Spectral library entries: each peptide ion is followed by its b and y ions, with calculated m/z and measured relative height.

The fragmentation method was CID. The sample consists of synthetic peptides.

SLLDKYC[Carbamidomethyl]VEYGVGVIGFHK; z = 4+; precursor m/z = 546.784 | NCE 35
201.120	90 [y5 3+]
201.123	90 [b2]
216.124	2 [y3 2+]
234.143	1 [y6 3+]
253.150	2 [y7 3+]
279.168	2 [b5 2+]
284.172	3 [y2]
286.173	4 [y8 3+]
301.176	4 [y5 2+]
305.180	3 [y9 3+]
314.207	17 [b3]
350.711	2 [y6 2+]
359.534	4 [y10 3+]
360.700	5 [b6 2+]
379.221	7 [y7 2+]
402.549	2 [y11 3+]
428.756	10 [y8 2+]
429.234	10 [b4]
431.240	5 [y3]
440.715	14 [b7 2+]
457.266	17 [y9 2+]
488.262	28 [y4]
490.250	22 [b8 2+]
538.798	100 [y10 2+]
554.771	3 [b9 2+]
557.329	3 [b5]
601.346	14 [y5]
603.319	58 [y11 2+]
662.005	31 [y17 3+]
699.699	21 [y18 3+]
700.414	14 [y6]
714.347	8 [b12 2+]
720.393	8 [b6]
732.869	13 [y13 2+]
742.858	9 [b13 2+]
757.436	11 [y7]
792.392	6 [b14 2+]
814.401	12 [y14 2+]
848.934	1 [b15 2+]
856.504	2 [y8]
877.445	1 [b16 2+]
878.448	2 [y15 2+]
880.423	6 [b7]
913.525	3 [y9]
935.961	1 [y16 2+]
979.492	4 [b8]
992.503	1 [y17 2+]
1049.046	1 [y18 2+]
1076.589	1 [y10]
1108.534	1 [b9]

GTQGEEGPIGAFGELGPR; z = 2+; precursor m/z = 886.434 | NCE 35
272.172	3 [y2]
287.135	1 [b3]
329.193	14 [y3]
344.156	1 [b4]
442.277	12 [y4]
473.199	4 [b5]
557.306	2 [y11 2+]
571.320	7 [y5]
602.242	8 [b6]
628.341	39 [y6]
659.263	6 [b7]
714.859	1 [y14 2+]
743.370	7 [y15 2+]
756.316	1 [b8]
775.410	43 [y7]
807.400	23 [y16 2+]
846.447	20 [y8]
857.923	2 [y17 2+]
869.400	25 [b9]
903.468	100 [y9]
926.421	5 [b10]
997.458	13 [b11]
1016.552	3 [y10]
1113.605	56 [y11]
1144.527	17 [b12]
1170.627	84 [y12]
1201.548	3 [b13]
1299.669	38 [y13]
1330.591	10 [b14]
1428.712	6 [y14]
1443.675	17 [b15]
1485.733	11 [y15]
1500.697	6 [b16]
1597.749	1 [b17]
1613.792	1 [y16]

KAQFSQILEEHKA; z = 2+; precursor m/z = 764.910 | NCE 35
218.150	1 [y2]
328.198	2 [b3]
355.209	10 [y3]
402.224	1 [b7 2+]
420.235	1 [y7 2+]
475.266	4 [b4]
484.251	6 [y4]
484.264	6 [y8 2+]
523.287	1 [b9 2+]
562.298	3 [b5]
601.314	2 [y10 2+]
613.294	11 [y5]
656.338	32 [b11 2+]
665.344	5 [y11 2+]
690.357	4 [b6]
700.862	19 [y12 2+]
720.386	100 [b12 2+]
726.378	15 [y6]
803.441	10 [b7]
839.462	7 [y7]
916.525	11 [b8]
967.521	4 [y8]
1045.568	18 [b9]
1054.553	13 [y9]
1174.610	24 [b10]
1201.621	12 [y10]
1311.669	19 [b11]
1329.680	3 [y11]
1400.717	4 [y12]

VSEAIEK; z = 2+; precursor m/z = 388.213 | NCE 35
147.113	11 [y1]
187.108	35 [b2]
276.155	9 [y2]
295.163	2 [y5 2+]
316.150	4 [b3]
338.679	6 [y6 2+]
389.239	1 [y3]
460.277	36 [y4]
500.271	7 [b5]
589.319	100 [y5]
629.314	11 [b6]
676.351	80 [y6]